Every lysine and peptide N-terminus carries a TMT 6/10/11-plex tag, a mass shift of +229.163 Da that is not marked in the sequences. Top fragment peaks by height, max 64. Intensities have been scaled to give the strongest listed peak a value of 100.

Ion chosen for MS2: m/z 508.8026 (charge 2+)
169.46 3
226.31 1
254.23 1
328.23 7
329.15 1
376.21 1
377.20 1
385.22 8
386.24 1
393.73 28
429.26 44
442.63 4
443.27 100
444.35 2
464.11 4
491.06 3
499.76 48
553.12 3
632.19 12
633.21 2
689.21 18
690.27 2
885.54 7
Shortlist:
1. FSPAGPVL	99%
PTMs: only the fixed ones
Molecular formula: C46[13C]4H78N9[15N]O12
Theoretical neutral mass: 1015.5905 Da
Precursor mass error: +0.1 ppm
Intensity explained: 37%
Backbone bonds with an ion: 4 of 7
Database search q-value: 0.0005
Protein: Polyadenylate-binding protein 4 (PABPC4, Q13310)
Species: Homo sapiens
Termini: one end was not made by the enzyme
Fragment ions:
mz,ion
499.76,parent-H2O 2+
689.21,b5
632.19,b4
385.22,y4
328.23,y3
885.54,b7
464.11,b2
553.12,y6
690.27,b5 13C
633.21,b4 13C
386.24,y4 13C

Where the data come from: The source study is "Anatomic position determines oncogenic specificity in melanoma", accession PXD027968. Sampled organism(s): Homo sapiens. Conditions of this sample: strain: WM3918; material: melanoma cells; genotype: CRKL overexpression; extract: anti-V5 immunoprecipitation; multiplexed groups: V5-tagged CRKL bait (6 replicates) and untagged CRKL control (5 replicates). Peptides were produced with trypsin as the protease. Fragmentation: CID; instrument: Orbitrap Fusion Lumos. Low-resolution MS/MS; allow 0.5 m/z on fragment masses.